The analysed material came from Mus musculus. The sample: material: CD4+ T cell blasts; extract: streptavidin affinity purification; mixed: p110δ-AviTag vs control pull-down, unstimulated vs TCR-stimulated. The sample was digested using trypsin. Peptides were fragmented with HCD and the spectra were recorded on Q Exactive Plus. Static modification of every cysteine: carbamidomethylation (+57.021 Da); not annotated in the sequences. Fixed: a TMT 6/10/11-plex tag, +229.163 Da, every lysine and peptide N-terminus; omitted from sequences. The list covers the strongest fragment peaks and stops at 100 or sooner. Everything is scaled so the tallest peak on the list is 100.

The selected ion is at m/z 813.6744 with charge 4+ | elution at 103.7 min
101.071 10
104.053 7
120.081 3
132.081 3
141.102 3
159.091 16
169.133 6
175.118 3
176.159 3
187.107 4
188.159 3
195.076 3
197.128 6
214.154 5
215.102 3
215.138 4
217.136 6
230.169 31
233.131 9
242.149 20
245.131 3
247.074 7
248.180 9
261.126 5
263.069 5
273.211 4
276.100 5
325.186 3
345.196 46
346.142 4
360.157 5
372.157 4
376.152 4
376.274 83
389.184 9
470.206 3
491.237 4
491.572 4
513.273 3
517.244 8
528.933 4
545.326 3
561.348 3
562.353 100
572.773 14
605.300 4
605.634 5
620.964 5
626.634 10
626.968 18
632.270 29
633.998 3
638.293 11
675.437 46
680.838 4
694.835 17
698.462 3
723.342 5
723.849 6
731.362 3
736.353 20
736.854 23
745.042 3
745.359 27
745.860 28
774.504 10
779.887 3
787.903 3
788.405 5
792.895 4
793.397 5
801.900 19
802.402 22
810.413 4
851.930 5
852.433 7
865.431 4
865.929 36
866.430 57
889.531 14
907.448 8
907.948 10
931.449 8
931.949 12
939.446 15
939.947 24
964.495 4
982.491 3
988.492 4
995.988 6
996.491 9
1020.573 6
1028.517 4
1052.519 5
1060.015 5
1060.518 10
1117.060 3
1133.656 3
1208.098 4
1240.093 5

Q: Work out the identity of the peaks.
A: 101.071 [imm. Q]; 104.053 [imm. M]; 159.091 [imm. W]; 187.107 [int. DV-CO]; 197.128 [int. LT-H2O]; 214.154 [int. LQ-CO]; 215.102 [int. DV]; 215.138 [int. LT]; 217.136 [int. ML-CO]; 230.169 [cleaved tag]; 233.131 [int. M(ox)I-CO]; 242.149 [int. LQ]; 245.131 [int. ML]; 247.074 [int. DM]; 261.126 [int. M(ox)I]; 276.100 [int. QM(ox)]; 345.196 [b1+]; 346.142 [int. MDV]; 360.157 [int. DML]; 376.274 [y1+]; 389.184 [int. LQM(ox)]; 513.273 [int. DLRQ]; 517.244 [b3+]; 545.326 [y2-NH3+]; 562.353 [y2+]; 572.773 [b8++]; 632.270 [b4+]; 638.293 [b9++]; 675.437 [y3+]; 694.835 [b10++]; 736.353 [b11-H2O++]; 736.854 [b11-H2O++ isotope]; 745.359 [b5+]; 774.504 [y4+]; 792.895 [b12-H2O++]; 793.397 [b12-H2O++ isotope]; 801.900 [b12++]; 802.402 [b12++ isotope]; 865.929 [b13++]; 866.430 [b13++ isotope]; 889.531 [y5+]; 939.446 [b14++]; 939.947 [b14++ isotope]; 995.988 [b15++]; 996.491 [b15++ isotope]; 1020.573 [y6+]; 1060.015 [b16++]; 1060.518 [b16++ isotope]; 1133.656 [y7+]

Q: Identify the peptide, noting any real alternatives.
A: N(deam)GDDLRQDMLTLQM(ox)IQLMDVLWK - 0.99